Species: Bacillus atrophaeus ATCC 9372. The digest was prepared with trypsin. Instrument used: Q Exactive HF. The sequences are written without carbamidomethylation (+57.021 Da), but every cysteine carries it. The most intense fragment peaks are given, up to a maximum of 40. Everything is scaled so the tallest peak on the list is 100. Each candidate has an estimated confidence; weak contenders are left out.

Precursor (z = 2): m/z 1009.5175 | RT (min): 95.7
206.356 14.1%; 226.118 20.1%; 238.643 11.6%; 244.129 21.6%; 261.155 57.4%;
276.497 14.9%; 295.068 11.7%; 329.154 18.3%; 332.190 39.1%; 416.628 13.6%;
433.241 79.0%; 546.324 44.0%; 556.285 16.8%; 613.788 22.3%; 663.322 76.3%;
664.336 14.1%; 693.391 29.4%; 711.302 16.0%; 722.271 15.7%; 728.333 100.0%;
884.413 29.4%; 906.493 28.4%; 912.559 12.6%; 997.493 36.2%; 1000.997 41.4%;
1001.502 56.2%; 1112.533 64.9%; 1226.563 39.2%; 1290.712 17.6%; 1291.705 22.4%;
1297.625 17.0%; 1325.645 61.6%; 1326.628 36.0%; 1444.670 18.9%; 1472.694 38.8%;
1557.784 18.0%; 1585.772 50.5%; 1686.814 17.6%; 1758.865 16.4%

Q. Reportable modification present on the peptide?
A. No modification to report.

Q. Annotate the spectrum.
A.
ion	m/z
y2	261.155
y3	332.190
y4	433.241
y5	546.324
y6	693.391
y8	906.493
y12	1290.712
b3	329.154
b5	556.285
b7	728.333
b9	884.413
b10	997.493
b11	1112.533
b12	1226.563
b12++	613.788
b13	1325.645
b13++	663.322
b14	1472.694
b15	1585.772
b16	1686.814
y2-NH3	244.129
b7-NH3	711.302
a15	1557.784
parent-NH3++	1000.997
parent-NH3++ isotope	1001.502
y12 isotope	1291.705

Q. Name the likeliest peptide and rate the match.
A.
* RGDINGDGVIDNVFLTANK (99%)